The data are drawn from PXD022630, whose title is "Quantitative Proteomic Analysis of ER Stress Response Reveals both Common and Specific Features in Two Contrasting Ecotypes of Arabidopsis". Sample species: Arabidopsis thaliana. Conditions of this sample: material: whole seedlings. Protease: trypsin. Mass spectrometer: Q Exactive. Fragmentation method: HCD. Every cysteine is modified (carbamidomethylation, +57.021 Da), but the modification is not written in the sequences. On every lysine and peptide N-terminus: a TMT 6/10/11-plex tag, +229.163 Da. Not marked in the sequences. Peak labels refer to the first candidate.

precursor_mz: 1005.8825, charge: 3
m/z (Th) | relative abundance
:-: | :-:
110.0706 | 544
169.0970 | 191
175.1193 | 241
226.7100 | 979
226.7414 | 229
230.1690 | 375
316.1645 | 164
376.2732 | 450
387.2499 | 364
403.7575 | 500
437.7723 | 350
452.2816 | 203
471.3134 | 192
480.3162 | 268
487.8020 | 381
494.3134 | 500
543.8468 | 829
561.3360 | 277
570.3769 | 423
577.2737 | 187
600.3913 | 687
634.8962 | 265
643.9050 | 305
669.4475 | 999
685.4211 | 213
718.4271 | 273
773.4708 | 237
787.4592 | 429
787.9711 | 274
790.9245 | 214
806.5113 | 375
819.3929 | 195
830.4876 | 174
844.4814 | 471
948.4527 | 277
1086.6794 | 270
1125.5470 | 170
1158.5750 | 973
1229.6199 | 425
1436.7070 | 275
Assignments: y1 (175.1193) | y5 (577.2737) | y7 (819.3929) | y8 (948.4527) | y10 (1158.5750) | y11 (1229.6199) | b3^2 (387.2499) | b4^2 (437.7723) | b5^2 (494.3134) | b6 (1086.6794) | b6^2 (543.8468) | b7^2 (600.3913) | b8^2 (643.9050) | b11^2 (787.4592) | b12^2 (844.4814) | b8-H2O^2 (634.8962) | b9-H2O^2 (685.4211) | internal-AP (169.0970) | intact tag (230.1690) | b11^2 M+1 (787.9711)
Sequence: AKDTIVLSTGENVAPLEIEEAAMR, probability 0.99
Mods: only the fixed ones | Mass error: -3.5 ppm | Explained intensity: 52% | From protein: AAE15 (AXX17_At4g16100, A0A178V0U4) | Observed mass: 3014.626 Da
Likely interfering peptide: GIAVVHPAFWGTDPVDEYDVQDK [z=3] - y1 (376.2732) | b3 (471.3134) | b4 (570.3769) | b5 (669.4475) | y4 (718.4271) | b6 (806.5113) | y7 (1125.5470) | y10 (1436.7070)